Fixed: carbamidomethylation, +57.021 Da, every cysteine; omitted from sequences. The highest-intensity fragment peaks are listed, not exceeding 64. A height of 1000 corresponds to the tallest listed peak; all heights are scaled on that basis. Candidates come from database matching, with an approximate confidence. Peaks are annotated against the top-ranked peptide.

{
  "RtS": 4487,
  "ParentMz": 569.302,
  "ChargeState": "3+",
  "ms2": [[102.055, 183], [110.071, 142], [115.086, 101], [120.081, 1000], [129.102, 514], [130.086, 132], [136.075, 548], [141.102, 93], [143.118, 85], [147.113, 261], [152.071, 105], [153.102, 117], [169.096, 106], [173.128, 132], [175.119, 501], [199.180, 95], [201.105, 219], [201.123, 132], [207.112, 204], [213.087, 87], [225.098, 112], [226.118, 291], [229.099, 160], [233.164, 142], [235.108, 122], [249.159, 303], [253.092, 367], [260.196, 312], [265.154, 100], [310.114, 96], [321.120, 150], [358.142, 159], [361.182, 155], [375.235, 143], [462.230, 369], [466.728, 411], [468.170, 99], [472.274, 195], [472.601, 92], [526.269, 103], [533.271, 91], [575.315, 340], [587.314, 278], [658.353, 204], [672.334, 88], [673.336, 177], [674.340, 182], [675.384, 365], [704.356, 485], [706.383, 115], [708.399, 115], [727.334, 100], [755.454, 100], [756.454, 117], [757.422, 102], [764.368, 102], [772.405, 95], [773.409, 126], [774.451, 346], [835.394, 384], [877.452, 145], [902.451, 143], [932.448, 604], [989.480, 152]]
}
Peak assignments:
* 175.119 = y1
* 361.182 = y3
* 462.230 = y4
* 575.315 = y5
* 704.356 = y6
* 835.394 = y7
* 932.448 = y8
* 466.728 = y8(2+)
* 675.384 = b6
* 774.451 = b7
* 658.353 = b6-17
* 757.422 = b7-17
* 358.142 = int PME
* 102.055 = imm E
* 136.075 = imm Y
Best hit: KIYVGNVPMELTADR [99%]
Mods: none; Molecular formula: C75H124N20O23S; Intensity explained: 38%; Backbone bonds with an ion: 8 of 14; Measured neutral mass: 1704.884 Da; Order taken from the database: K1-N6, A13-D14

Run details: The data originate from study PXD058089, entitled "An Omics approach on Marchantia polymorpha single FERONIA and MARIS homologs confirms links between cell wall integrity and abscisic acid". Taxonomy: Marchantia polymorpha. The sample: run type: fraction series; material: thallus with rhizoids; pooled conditions: Tak-1, Tak-2, Mpfer-1, Mpmri-1; extract: strong cation exchange fractionation; fraction: SCX fraction 8. Proteolysis was carried out with trypsin. Note that the data were acquired on Q Exactive Plus with HCD fragmentation.